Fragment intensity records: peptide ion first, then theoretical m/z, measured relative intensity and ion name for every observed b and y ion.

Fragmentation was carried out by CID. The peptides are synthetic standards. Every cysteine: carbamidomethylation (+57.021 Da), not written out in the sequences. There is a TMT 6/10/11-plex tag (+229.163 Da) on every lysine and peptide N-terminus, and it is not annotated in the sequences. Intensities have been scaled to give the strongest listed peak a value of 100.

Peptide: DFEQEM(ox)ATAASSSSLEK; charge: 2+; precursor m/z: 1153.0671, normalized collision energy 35
-----
(376.276) 50.0 <y1+>
(505.318) 16.7 <y2+>
(621.308) 16.7 <b3+>
(705.434) 16.7 <y4+>
(749.367) 33.3 <b4+>
(792.466) 16.7 <y5+>
(878.409) 66.7 <b5+>
(879.498) 33.3 <y6+>
(966.531) 83.3 <y7+>
(980.972) 33.3 <y16++>
(1025.445) 33.3 <b6+>
(1037.568) 100.0 <y8+>
(1096.482) 50.0 <b7+>
(1108.605) 100.0 <y9+>
(1197.530) 16.7 <b8+>
(1209.652) 33.3 <y10+>
(1268.567) 33.3 <b9+>
(1280.690) 50.0 <y11+>
(1339.604) 33.3 <b10+>
(1929.859) 16.7 <b16+>
-----

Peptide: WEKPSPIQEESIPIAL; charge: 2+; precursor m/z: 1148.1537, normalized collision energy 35
-----
(413.276) 3.6 <y4+>
(545.292) 2.4 <b2+>
(712.919) 4.8 <b8++>
(777.440) 8.3 <b9++>
(841.961) 29.8 <b10++>
(871.477) 4.8 <y8+>
(885.477) 82.1 <b11++>
(902.550) 8.3 <b3+>
(942.019) 100.0 <b12++>
(990.546) 9.5 <b13++>
(1047.088) 29.8 <b14++>
(1082.606) 16.7 <b15++>
(1086.635) 3.6 <b5+>
(1296.705) 4.8 <y12+>
(1424.830) 2.4 <b8+>
(1553.873) 2.4 <b9+>
(1682.915) 2.4 <b10+>
(1769.947) 2.4 <b11+>
(1883.031) 17.9 <b12+>
-----

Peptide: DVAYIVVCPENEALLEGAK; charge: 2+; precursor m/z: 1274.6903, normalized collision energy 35
-----
(376.276) 3.0 <y1+>
(444.266) 13.0 <b2+>
(447.313) 2.0 <y2+>
(504.334) 16.0 <y3+>
(515.303) 24.0 <b3+>
(633.377) 11.0 <y4+>
(678.366) 51.0 <b4+>
(746.461) 14.0 <y5+>
(791.450) 66.0 <b5+>
(859.545) 8.0 <y6+>
(890.518) 82.0 <b6+>
(930.582) 11.0 <y7+>
(989.587) 74.0 <b7+>
(1059.625) 9.0 <y8+>
(1149.618) 41.0 <b8+>
(1173.668) 8.0 <y9+>
(1302.710) 3.0 <y10+>
(1375.713) 4.0 <b10+>
(1399.763) 100.0 <y11+>
(1489.756) 4.0 <b11+>
(1559.794) 98.0 <y12+>
(1618.798) 7.0 <b12+>
(1658.862) 63.0 <y13+>
(1689.836) 7.0 <b13+>
(1757.931) 52.0 <y14+>
(1802.920) 7.0 <b14+>
(1871.015) 20.0 <y15+>
(1916.004) 7.0 <b15+>
-----

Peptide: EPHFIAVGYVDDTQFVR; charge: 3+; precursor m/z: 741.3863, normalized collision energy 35
-----
(274.187) 3.0 <y2+>
(297.166) 17.0 <b3++>
(359.213) 11.0 <b1+>
(370.700) 48.0 <b4++>
(421.256) 6.0 <y3+>
(427.242) 36.0 <b5++>
(456.266) 3.0 <b2+>
(462.761) 100.0 <b6++>
(512.295) 49.0 <b7++>
(540.806) 71.0 <b8++>
(549.314) 6.0 <y4+>
(571.777) 6.0 <y9++>
(593.324) 22.0 <b3+>
(622.337) 56.0 <b9++>
(650.362) 12.0 <y5+>
(671.871) 43.0 <b10++>
(685.341) 2.0 <y12++>
(729.385) 13.0 <b11++>
(765.389) 14.0 <y6+>
(786.898) 8.0 <b12++>
(815.417) 3.0 <y14++>
(837.422) 8.0 <b13++>
(853.477) 6.0 <b5+>
(880.416) 57.0 <y7+>
(901.452) 23.0 <b14++>
(924.514) 6.0 <b6+>
(932.473) 7.0 <y16++>
(974.986) 16.0 <b15++>
(979.484) 40.0 <y8+>
(1023.582) 4.0 <b7+>
(1024.520) 40.0 <b16++>
(1080.604) 3.0 <b8+>
(1142.548) 32.0 <y9+>
(1199.569) 56.0 <y10+>
(1298.638) 14.0 <y11+>
(1369.675) 10.0 <y12+>
(1482.759) 1.0 <y13+>
-----

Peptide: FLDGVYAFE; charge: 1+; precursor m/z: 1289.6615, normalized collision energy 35
-----
(377.239) 7.0 <b1+>
(490.323) 18.0 <b2+>
(529.229) 2.0 <y4+>
(605.350) 100.0 <b3+>
(628.298) 3.0 <y5+>
(662.371) 8.0 <b4+>
(761.440) 11.0 <b5+>
(800.346) 2.0 <y7+>
(913.430) 13.0 <y8+>
(924.503) 29.0 <b6+>
(995.540) 40.0 <b7+>
(1142.608) 93.0 <b8+>
-----

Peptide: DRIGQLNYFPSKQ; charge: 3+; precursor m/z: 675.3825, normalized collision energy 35
-----
(251.153) 1.0 <b2++>
(336.206) 6.0 <b4++>
(344.713) 10.0 <y4++>
(345.197) 15.0 <b1+>
(400.235) 5.0 <b5++>
(418.247) 5.0 <y5++>
(456.777) 4.0 <b6++>
(499.779) 6.0 <y6++>
(501.298) 2.0 <b2+>
(504.334) 7.0 <y2+>
(513.798) 48.0 <b7++>
(591.366) 14.0 <y3+>
(595.330) 96.0 <b8++>
(613.343) 2.0 <y8++>
(614.382) 2.0 <b3+>
(668.864) 21.0 <b9++>
(688.419) 100.0 <y4+>
(705.883) 1.0 <y10++>
(717.391) 5.0 <b10++>
(760.907) 4.0 <b11++>
(762.425) 3.0 <y11++>
(799.462) 4.0 <b5+>
(835.488) 20.0 <y5+>
(840.475) 17.0 <y12++>
(912.546) 5.0 <b6+>
(939.536) 5.0 <b12++>
(998.551) 6.0 <y6+>
(1026.589) 6.0 <b7+>
(1112.594) 2.0 <y7+>
(1189.653) 8.0 <b8+>
(1336.721) 8.0 <b9+>
-----